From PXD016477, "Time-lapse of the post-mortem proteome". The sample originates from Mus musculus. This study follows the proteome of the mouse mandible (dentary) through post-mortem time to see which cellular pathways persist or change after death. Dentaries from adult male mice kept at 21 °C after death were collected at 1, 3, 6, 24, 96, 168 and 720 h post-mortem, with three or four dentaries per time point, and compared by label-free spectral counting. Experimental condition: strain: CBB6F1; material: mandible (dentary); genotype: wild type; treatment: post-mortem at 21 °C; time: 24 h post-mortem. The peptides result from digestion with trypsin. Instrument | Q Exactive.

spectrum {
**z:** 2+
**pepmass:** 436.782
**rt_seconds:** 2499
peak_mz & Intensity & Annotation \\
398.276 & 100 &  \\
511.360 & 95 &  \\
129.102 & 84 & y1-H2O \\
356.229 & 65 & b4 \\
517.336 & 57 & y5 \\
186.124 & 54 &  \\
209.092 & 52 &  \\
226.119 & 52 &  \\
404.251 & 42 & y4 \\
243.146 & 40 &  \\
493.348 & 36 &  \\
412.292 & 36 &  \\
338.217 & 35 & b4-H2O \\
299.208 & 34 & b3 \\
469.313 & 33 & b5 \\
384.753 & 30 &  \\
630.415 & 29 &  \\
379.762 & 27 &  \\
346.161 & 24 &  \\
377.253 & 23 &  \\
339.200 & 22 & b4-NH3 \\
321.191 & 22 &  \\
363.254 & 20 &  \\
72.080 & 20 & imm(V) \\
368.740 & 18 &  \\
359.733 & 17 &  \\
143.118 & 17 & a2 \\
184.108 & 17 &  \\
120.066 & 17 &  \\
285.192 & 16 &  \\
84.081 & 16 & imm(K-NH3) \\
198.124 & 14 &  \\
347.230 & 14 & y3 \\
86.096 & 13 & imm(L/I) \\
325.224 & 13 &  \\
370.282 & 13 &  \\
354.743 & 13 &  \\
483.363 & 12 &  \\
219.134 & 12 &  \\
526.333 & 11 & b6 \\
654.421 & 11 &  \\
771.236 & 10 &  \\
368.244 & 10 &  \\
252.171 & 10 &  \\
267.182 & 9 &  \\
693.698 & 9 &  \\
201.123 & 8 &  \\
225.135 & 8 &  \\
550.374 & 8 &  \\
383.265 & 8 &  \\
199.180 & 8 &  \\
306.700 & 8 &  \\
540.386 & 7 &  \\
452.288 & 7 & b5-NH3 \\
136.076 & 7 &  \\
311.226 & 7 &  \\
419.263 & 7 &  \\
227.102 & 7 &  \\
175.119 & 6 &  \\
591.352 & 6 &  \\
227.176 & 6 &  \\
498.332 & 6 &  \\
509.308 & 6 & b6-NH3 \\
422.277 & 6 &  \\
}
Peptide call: VAKGLGLSK
P(correct): 85%
Modifications: none
Elemental formula: C39H73N11O11
Monoisotopic mass: 871.5491 Da
Backbone bonds with an ion: 4 of 8
Protein: Filamin-A (Flna, Q8BTM8)
Protein positions: 2561-2569
Species: Mus musculus
Measured neutral mass: 871.549 Da
Specificity: one end was not made by the enzyme